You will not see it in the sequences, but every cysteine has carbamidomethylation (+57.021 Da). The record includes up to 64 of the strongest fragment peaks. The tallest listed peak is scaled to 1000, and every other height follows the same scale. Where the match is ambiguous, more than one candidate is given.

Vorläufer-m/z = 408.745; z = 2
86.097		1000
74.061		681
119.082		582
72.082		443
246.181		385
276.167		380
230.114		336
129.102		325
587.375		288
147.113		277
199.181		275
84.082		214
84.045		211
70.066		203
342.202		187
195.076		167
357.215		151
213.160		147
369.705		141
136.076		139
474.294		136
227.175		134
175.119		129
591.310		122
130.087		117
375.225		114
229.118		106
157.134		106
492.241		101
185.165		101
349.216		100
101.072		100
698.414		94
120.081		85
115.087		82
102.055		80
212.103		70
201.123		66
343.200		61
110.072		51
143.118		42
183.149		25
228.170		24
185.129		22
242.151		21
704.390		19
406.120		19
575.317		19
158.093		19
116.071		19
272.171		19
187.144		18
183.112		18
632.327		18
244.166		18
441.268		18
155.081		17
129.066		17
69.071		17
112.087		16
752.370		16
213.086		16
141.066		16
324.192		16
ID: TQLVEVK (confidence 99%)
Elemental formula: C36H65N9O12; Matched intensity: 66%; Cleavages seen: 5 of 6; Protein's organism: Myxococcus xanthus; Measured neutral mass: 815.475 Da; Stretches of unproven order: T1-Q2
Fragment ions: 72.082 (immonium V), 74.061 (a1+), 84.045 (immonium E-H2O), 84.082 (immonium K-NH3), 86.097 (immonium L/I), 101.072 (immonium Q), 102.055 (immonium E), 129.102 (y1-H2O+), 130.087 (y1-NH3+), 147.113 (y1+), 185.165 (internal LV-CO), 201.123 (internal VE-CO), 212.103 (b2-H2O+), 213.086 (b2-NH3+), 213.160 (internal LV), 228.170 (y2-H2O+), 229.118 (internal VE), 230.114 (b2+), 242.151 (internal QL), 246.181 (y2+), 324.192 (internal LVE-H2O), 342.202 (internal LVE), 343.200 (b3+), 349.216 (y6-H2O++), 357.215 (y3-H2O+), 375.225 (y3+), 441.268 (internal LVEV), 474.294 (y4+), 587.375 (y5+), 698.414 (y6-NH3+)

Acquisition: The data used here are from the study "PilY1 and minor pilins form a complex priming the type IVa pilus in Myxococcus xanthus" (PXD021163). Sample origin: Myxococcus xanthus DK 1622. Sample conditions: strain: DK1622 derivative. Enzymatic digestion was performed using trypsin. The experiment used Q Exactive as its mass spectrometer.